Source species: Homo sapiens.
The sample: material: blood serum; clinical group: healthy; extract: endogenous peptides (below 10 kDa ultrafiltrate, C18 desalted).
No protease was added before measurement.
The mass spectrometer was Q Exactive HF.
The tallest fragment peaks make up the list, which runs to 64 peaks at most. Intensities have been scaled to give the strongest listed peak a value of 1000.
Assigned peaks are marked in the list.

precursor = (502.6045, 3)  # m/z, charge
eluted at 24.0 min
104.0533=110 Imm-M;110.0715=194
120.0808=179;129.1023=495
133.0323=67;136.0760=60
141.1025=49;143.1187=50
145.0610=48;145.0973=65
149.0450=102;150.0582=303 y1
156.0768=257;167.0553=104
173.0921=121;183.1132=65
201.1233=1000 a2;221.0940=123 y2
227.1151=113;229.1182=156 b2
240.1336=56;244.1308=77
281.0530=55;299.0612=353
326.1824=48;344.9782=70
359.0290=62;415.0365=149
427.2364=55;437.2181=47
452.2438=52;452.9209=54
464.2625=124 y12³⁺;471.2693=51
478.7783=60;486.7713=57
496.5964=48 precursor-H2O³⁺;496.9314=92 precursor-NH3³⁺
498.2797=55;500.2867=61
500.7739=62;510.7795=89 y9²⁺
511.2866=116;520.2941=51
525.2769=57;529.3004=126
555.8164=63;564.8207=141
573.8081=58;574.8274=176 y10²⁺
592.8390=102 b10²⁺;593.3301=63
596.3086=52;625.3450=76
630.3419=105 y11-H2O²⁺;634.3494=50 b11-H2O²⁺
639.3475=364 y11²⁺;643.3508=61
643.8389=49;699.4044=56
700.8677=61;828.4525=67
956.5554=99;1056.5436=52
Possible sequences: {"DLEKTRAELKTAM": "99%"}
Modified residues: none; Theoretical neutral mass: 1504.7919 Da; Error: -0.2 ppm; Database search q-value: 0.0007; Protein: Moesin (MSN, P26038); Residues: 455-467; Species: Homo sapiens; Precursor neutral mass: 1504.792 Da